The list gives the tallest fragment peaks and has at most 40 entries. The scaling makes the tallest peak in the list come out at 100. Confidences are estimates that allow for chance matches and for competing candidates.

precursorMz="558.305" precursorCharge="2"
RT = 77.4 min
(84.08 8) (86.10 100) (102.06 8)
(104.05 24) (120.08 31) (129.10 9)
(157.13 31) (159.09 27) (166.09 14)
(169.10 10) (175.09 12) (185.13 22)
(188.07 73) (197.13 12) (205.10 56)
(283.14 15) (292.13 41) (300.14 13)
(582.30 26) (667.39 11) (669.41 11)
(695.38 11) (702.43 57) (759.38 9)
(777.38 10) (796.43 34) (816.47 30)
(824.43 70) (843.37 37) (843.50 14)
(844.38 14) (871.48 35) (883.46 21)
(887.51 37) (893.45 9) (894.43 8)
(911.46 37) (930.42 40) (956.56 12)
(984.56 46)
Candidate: MPANPVRIAF, 99%
Chemical formula: C51H82N14O12S
Monoisotopic mass: 1114.5957 Da
Matched intensity: 34%
Backbone bonds with an ion: 5 of 9
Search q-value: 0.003
Protein: Xylosyltransferase 1 (XYLT1, Q86Y38)
Protein's organism: Homo sapiens
Precursor neutral mass: 1114.595 Da
Interpreted peaks:
| m/z | ion |
|---|---|
| 86.10 | Imm-L/I |
| 104.05 | Imm-M |
| 120.08 | Imm-F |
| 166.09 | y1 |
| 283.14 | int PAN |
| 300.14 | b3 |
| 702.43 | y6 |
| 816.47 | y7 |
| 887.51 | y8 |
| 984.56 | y9 |

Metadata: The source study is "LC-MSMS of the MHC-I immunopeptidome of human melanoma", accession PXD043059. The sample comes from Homo sapiens. Recorded for this sample: extract: MHC class I immunoprecipitated peptides. The spectra come from peptides that were not subjected to protease digestion. Acquisition instrument: orbitrap.